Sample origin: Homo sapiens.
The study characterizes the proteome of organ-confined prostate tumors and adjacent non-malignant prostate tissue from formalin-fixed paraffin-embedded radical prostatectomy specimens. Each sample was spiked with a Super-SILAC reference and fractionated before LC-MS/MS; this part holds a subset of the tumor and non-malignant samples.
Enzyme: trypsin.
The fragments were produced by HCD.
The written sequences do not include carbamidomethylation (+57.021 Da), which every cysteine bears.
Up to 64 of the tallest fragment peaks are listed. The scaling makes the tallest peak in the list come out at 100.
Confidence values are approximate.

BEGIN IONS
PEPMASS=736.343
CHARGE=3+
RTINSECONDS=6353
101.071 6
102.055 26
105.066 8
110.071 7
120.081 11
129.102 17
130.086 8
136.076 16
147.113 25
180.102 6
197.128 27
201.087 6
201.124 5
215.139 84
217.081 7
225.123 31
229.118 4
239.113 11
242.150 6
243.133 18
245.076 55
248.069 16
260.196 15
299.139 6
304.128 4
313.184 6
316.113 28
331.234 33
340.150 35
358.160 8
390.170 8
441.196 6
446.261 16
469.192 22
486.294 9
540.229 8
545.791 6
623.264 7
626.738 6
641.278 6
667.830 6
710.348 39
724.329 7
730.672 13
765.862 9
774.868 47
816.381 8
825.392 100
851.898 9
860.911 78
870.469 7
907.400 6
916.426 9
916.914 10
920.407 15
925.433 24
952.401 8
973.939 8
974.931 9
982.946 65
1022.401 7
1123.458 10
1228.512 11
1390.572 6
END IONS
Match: ELDEATESNEAMGREVN[Deamidated]ALK - confident
Modified residues: deamidation on N17
Molecular formula: C89H147N25O38S
Explained intensity: 78%
Source protein: Myosin-11 (MYH11, P35749)
Protein positions: 1906-1925
Organism: Homo sapiens
Neutral mass: 2206.007 Da
Peak labels: {"a1+": 102.06, "y1-H2O+": 129.10, "y1-NH3+": 130.09, "y1+": 147.11, "EA internal": 201.09, "LD-CO internal": 201.12, "a2+": 215.14, "ES internal": 217.08, "b2-H2O+": 225.12, "LD internal": 229.12, "b2+": 243.13, "DE internal": 245.08, "y2+": 260.20, "DEA internal": 316.11, "y3+": 331.23, "b3-H2O+": 340.15, "b3+": 358.16, "y4+": 446.26, "b4-H2O+": 469.19, "b5-H2O+": 540.23, "b6-H2O+": 641.28, "y13++": 710.35, "parent-NH3+++": 730.67, "y14-H2O++": 765.86, "y14++": 774.87, "y15-H2O++": 816.38, "y15++": 825.39, "y16-H2O++": 851.90, "y16++": 860.91, "y8-NH3+": 870.47, "y17-H2O++": 916.43, "y17-NH3++": 916.91, "y17++": 925.43, "y18-H2O++": 973.94, "y18++": 982.95}